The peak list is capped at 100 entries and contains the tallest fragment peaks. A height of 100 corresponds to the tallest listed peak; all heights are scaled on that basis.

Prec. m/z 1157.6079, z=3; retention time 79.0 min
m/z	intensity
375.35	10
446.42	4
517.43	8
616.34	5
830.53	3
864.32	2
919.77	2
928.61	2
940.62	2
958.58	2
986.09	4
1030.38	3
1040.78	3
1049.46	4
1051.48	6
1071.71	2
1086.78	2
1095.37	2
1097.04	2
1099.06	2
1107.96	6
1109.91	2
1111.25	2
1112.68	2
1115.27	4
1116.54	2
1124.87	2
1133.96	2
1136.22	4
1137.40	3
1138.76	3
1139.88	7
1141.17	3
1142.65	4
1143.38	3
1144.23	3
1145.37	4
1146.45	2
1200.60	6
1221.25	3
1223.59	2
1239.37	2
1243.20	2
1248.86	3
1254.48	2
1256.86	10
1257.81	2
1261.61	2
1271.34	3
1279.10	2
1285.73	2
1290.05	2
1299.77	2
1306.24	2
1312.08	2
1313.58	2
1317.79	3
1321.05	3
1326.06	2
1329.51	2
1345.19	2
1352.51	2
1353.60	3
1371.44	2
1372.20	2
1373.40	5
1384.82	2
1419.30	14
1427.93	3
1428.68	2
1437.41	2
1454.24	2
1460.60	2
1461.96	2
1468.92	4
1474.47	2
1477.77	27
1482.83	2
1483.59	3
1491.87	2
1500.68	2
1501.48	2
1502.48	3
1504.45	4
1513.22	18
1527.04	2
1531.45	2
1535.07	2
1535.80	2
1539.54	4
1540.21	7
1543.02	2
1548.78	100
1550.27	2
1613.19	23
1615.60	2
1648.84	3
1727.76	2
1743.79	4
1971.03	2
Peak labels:
mz,ion
375.35,y3
446.42,y4
517.43,y5
616.34,y6
830.53,y8
940.62,y9-H2O
958.58,y9
986.09,b17++
1071.71,y10
1221.25,y22++
1256.86,y12
1257.81,y12 isotope
1419.30,b25-H2O++
1468.92,b26-H2O++
1477.77,b26++
1504.45,b27-H2O++
1513.22,b27++
1548.78,b28++
1613.19,b29++
1743.79,b15
Shortlist: {"GMIWNTDLVETLELQNLMINALQTIVAAEAR": 0.99}
Mods: none
Chemical formula: C152H252N40O48S2
Calculated monoisotopic mass: 3469.7949 Da
Share of listed intensity explained: 55%
Bond coverage: 12 of 30
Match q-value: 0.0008

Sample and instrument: The sample originates from Magallana gigas. Recorded for this sample: material: gill mitochondria. Protein digestion was performed with trypsin. Spectra were acquired by CID fragmentation. Fragments were measured at unit resolution, so match them within 0.5 m/z.